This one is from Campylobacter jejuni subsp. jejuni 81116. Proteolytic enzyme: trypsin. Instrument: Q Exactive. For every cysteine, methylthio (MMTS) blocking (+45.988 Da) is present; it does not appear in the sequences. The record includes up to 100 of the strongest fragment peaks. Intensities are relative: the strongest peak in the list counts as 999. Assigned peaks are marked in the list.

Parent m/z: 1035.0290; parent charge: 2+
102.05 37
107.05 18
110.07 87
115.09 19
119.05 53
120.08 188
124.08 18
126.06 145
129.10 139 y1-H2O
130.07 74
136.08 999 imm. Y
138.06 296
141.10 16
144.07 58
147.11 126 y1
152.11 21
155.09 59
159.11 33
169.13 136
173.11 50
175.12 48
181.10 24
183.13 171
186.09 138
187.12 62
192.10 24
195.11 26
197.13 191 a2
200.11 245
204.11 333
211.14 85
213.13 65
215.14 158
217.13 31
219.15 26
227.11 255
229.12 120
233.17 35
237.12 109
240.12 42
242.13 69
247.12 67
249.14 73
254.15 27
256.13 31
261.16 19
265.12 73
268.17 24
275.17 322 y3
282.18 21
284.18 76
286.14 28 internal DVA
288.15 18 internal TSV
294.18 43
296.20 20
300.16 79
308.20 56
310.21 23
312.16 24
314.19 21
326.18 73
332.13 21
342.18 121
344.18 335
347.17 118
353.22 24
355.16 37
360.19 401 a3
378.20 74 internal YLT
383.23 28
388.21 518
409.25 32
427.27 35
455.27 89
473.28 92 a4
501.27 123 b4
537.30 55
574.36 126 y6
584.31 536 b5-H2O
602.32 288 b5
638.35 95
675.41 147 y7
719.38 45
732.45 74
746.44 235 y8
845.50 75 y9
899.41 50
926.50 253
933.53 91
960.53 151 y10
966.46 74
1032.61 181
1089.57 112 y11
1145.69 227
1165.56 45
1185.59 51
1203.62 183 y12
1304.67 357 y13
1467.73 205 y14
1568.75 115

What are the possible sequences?
1. [-17.0265]-QLYLTYTNEDVATSVIAGK - confident

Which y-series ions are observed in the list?
y1, y3, y6, y7, y8, y9, y10, y11, y12, y13 and y14.

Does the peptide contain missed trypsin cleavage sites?
Zero missed sites.

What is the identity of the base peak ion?
Identity of m/z 136.08: imm. Y - the immonium ion of tyrosine.